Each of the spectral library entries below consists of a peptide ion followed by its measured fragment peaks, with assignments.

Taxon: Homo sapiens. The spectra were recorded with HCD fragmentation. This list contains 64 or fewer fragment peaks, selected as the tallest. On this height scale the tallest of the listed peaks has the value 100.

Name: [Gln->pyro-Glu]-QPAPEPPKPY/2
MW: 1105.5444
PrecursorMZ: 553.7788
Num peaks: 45
181.097 3 a2
187.072 5
199.108 14 internal PE-CO
209.092 4 b2
218.060 2
226.155 14 internal PK
227.103 32 internal PE
228.135 1
233.165 2
252.134 2 a3
258.109 13
260.109 1
270.144 5
272.070 1
279.134 27 y2
280.134 4
284.103 1
289.095 5
292.131 2
294.075 5
295.166 1
296.168 1
298.140 12 internal APE
301.171 7 y5^2
323.208 28 internal PPK
324.155 4 internal PEP
344.199 1
349.188 5 a4
377.182 4 b4
383.139 8
388.165 3
405.215 8 y7-H2O^2
407.228 4 y3
414.218 11 y7^2
478.230 2
504.284 6 y4
510.286 1
510.354 3
601.335 100 y5
712.366 6 y6-H2O
730.381 2 y6
791.400 1
827.431 3 y7
898.465 1 y8
1015.546 1
Confidence in the match: almost certain, 99%

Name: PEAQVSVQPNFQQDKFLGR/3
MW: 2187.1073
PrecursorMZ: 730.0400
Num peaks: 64
120.081 22 F immonium
129.102 14
136.075 10
157.097 9
159.113 19 internal VS-CO
175.119 16 y1
183.076 9
183.112 6
184.107 7 internal PN-CO
185.092 8
187.107 21 internal VS
199.107 74 a2
200.102 35 internal AQ
200.138 9 internal QV-CO
212.102 23 internal PN
227.102 100 b2
228.133 17 internal QV
232.140 27 y2
268.165 9
298.139 55 b3
299.170 12 internal AQV
311.135 10 internal EAQ-H2O
315.166 30 internal QVS
323.134 7
329.145 10 internal EAQ
337.150 11
345.223 17 y3
359.170 9 internal PNF
368.191 11
386.202 7 internal AQVS
398.204 9 a4
414.236 8 internal QVSV
426.197 55 b4
492.292 20 y4
497.276 12
521.779 14
525.266 24 b5
569.803 12 y9^2
594.288 13 b6-H2O
612.297 12 b6
620.387 30 y5
626.823 7 y10^2
666.840 11 y11-NH3^2
675.350 92 y11^2
693.356 8 b7-H2O
710.380 7
711.371 7 b7
722.354 8
735.414 17 y6
788.912 6 y13^2
823.918 8 y14-NH3^2
832.429 29 y14^2
839.424 9 b8
863.471 23 y7
881.964 17 y15^2
974.509 6 y8-NH3
981.515 12 y17^2
991.530 21 y8
1138.596 18 y9
1252.645 10 y10
1332.670 14 y11-NH3
1349.694 96 y11
1460.731 8 y12-NH3
1477.757 9 y12
Confidence in the match: almost certain, 99%

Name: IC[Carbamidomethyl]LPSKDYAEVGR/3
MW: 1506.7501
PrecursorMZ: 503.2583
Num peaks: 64
110.071 22
120.081 49
129.065 13
129.102 59 internal VG-CO
131.118 59
133.043 12 C(cam) immonium
136.075 40 Y immonium
143.117 7
147.112 9
155.117 10
157.097 14 internal VG
157.133 11
158.091 8 y1-NH3
159.091 7
159.112 32
167.055 15
175.118 36 y1
183.112 14
183.149 11 internal LP-CO
185.091 12 internal PS
187.107 13
187.143 20
189.087 19
207.112 18
211.144 7 internal LP
215.138 7
216.134 16 internal SK
232.140 14 y2
240.097 12
246.126 86 a2
253.640 9
257.094 21
274.121 77 b2
296.196 13
299.061 38
313.186 16 internal PSK
331.207 26 y3
344.975 7
410.203 8
410.747 11
415.035 9
419.693 7
428.214 11 internal PSKD
460.249 22 y4
469.240 21 y8^2
475.241 19
499.296 7
506.270 13
512.755 17 y9^2
531.287 29 y5
540.205 10
552.776 7
561.281 100 y10^2
604.280 19
617.825 26 y11^2
694.349 47 y6
697.842 9 y12^2
751.348 13
809.375 56 y7
820.493 17
838.382 24
937.474 14 y8
1024.502 32 y9
1121.557 33 y10
Confidence in the match: almost certain, 99%

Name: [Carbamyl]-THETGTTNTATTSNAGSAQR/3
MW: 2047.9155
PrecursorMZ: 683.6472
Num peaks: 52
198.087 7
239.095 9
264.108 8 b2-H2O
282.118 8 b2
306.047 9
316.478 6
328.140 7
330.139 6 internal SNAG
331.203 6
355.070 12
359.028 11
359.639 6
411.162 16 b3
413.961 9
415.203 7
418.347 7
418.968 7
429.087 30
434.184 9 b8-H2O^2
461.706 7
471.696 9
475.209 8
476.192 12
484.707 59 b9-H2O^2
491.933 9
493.712 38 b9^2
501.630 9
512.211 27 b4
518.271 90 y5
520.227 39 b10-H2O^2
529.227 14 b10^2
552.990 9
568.886 11
589.307 46 y6
612.957 14
618.153 9
621.273 10 b12-H2O^2
670.278 13 b6
699.143 9
703.347 64 y7
735.305 31
771.328 12 b7
790.381 82 y8
885.369 39 b8
891.431 57 y9
956.460 14
968.411 13 b9-H2O
986.427 13 b9
992.477 100 y10
1039.442 9 b10-H2O
1042.274 10
1063.510 27 y11
Confidence in the match: almost certain, 99%